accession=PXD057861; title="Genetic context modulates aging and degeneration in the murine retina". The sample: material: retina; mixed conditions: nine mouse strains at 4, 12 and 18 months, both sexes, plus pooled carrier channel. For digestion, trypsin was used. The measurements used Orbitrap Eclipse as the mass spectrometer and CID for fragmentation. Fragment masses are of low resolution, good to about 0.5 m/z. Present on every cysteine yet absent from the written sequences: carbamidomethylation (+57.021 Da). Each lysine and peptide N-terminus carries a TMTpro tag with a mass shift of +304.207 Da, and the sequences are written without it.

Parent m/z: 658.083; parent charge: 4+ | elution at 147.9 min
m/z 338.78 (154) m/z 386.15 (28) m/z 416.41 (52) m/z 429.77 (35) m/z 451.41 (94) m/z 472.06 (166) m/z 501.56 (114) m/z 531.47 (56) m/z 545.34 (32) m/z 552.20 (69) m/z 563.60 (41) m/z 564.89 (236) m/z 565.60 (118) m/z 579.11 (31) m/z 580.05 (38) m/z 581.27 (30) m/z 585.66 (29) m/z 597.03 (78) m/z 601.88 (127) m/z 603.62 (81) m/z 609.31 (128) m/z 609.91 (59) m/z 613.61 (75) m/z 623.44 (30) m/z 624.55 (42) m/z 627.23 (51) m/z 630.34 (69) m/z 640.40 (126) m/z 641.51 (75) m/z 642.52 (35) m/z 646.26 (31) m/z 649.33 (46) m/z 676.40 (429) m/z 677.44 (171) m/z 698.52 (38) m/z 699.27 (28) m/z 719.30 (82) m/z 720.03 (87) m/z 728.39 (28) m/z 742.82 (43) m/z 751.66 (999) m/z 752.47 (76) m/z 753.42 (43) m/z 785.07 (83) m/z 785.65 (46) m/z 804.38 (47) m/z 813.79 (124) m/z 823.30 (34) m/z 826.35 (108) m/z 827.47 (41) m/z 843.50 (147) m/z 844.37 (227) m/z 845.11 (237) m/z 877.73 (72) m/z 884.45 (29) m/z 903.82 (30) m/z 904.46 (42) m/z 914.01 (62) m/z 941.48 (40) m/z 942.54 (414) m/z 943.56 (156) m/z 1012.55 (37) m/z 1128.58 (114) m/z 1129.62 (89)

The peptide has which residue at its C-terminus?
Arginine, written R.

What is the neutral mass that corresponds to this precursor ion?
2628.303 Da, the result of (m/z minus 1.00728) times 4.

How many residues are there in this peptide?
Residue count: 20.

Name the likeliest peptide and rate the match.
#1 EFFDVWPVLMGEAQPYSGPR (secure)

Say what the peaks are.
338.78 y6²⁺ | 416.41 y4 | 472.06 b5²⁺ | 531.47 y10²⁺ | 564.89 b6²⁺ | 597.03 y11²⁺ | 676.40 y6 | 677.44 y6 isotope | 728.39 b3 | 751.66 y14²⁺ | 785.07 b10²⁺ | 813.79 b11²⁺ | 843.50 b4 | 844.37 y15²⁺ | 942.54 b5 | 943.56 b5 isotope | 1128.58 b6 | 1129.62 b6 isotope

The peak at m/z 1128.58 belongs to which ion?
What appears at m/z 1128.58 is b6, namely the first 6 residues (EFFDVW), charge 1+.

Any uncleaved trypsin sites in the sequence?
No site was missed.

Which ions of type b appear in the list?
b3, b4, b5, b6, b10 and b11.